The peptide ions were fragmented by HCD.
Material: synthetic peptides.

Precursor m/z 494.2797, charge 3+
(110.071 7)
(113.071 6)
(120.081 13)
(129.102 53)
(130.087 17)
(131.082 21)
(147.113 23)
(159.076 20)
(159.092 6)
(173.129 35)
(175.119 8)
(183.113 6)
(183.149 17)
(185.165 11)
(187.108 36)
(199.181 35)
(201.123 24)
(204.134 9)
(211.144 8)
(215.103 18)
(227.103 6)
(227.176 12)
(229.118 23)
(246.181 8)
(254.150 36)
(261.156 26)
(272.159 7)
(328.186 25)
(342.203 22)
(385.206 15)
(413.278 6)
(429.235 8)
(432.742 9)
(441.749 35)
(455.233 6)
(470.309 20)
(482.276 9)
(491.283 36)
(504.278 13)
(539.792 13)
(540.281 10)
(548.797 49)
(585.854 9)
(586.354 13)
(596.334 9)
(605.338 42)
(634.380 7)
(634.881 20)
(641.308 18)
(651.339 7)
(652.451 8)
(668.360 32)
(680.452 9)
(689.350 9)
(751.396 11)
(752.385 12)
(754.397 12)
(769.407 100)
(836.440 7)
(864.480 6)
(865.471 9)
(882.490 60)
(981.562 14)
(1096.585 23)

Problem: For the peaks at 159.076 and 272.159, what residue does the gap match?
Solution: The spacing of 113.083 matches leucine or isoleucine (L/I), whose residue mass is 113.084.

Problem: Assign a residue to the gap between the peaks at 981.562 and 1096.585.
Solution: gap=115.023; residue=aspartate (D); residue mass=115.027

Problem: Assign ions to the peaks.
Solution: 147.113 y1, 204.134 y2, 261.156 y3, 131.082 y3++, 455.233 y5, 668.360 y7, 769.407 y8, 385.206 y8++, 882.490 y9, 441.749 y9++, 981.562 y10, 491.283 y10++, 1096.585 y11, 548.797 y11++, 605.338 y12++, 159.076 b2, 272.159 b3, 129.102 y1-H2O, 130.087 y1-NH3, 187.108 y2-NH3, 751.396 y8-H2O, 752.385 y8-NH3, 864.480 y9-H2O, 865.471 y9-NH3, 432.742 y9-H2O++, 482.276 y10-H2O++, 539.792 y11-H2O++, 540.281 y11-NH3++, 596.334 y12-H2O++, 254.150 b3-H2O, 173.129 int SL-CO, 183.113 int SL-H2O, 199.181 int LL-CO, 201.123 int SL, 215.103 int DV, 227.176 int LL, 229.118 int LD, 328.186 int LDV, 342.203 int LLD, 429.235 int SLLD, 110.071 imm H

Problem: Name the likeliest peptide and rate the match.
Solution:
1) ASLLDVITGRGHGGK (99%)